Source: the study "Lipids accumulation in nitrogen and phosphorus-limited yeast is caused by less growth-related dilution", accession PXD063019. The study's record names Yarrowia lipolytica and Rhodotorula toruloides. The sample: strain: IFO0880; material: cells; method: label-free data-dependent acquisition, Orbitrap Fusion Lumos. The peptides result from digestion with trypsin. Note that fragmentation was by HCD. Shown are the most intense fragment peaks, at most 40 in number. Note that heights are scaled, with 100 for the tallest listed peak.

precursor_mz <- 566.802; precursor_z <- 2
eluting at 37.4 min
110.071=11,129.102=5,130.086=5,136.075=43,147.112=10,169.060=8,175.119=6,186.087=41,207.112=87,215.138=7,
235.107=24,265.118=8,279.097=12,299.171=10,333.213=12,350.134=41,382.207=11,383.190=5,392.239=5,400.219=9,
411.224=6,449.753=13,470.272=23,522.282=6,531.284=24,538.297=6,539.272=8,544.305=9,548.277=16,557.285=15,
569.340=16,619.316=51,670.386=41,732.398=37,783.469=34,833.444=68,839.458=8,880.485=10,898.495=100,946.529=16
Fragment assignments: 110.071 (H immonium), 129.102 (y1-H2O), 130.086 (y1-NH3), 136.075 (Y immonium), 147.112 (y1), 207.112 (a2), 215.138 (internal LT), 235.107 (b2), 279.097 (internal YD), 333.213 (y3), 350.134 (b3), 392.239 (y7++), 449.753 (y8++), 470.272 (y4), 522.282 (y9-H2O++), 531.284 (y9++), 569.340 (y5), 670.386 (y6), 783.469 (y7), 880.485 (y8-H2O), 898.495 (y8)
First choice: AYDLTVHSVK (99%)
Molecular formula: C51H81N13O16
Calculated monoisotopic mass: 1131.5924 Da
Explained intensity: 61%
Cleavages seen: 8 of 9
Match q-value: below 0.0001
Specificity: one end was not made by the enzyme
Stretches of unproven order: S8-V9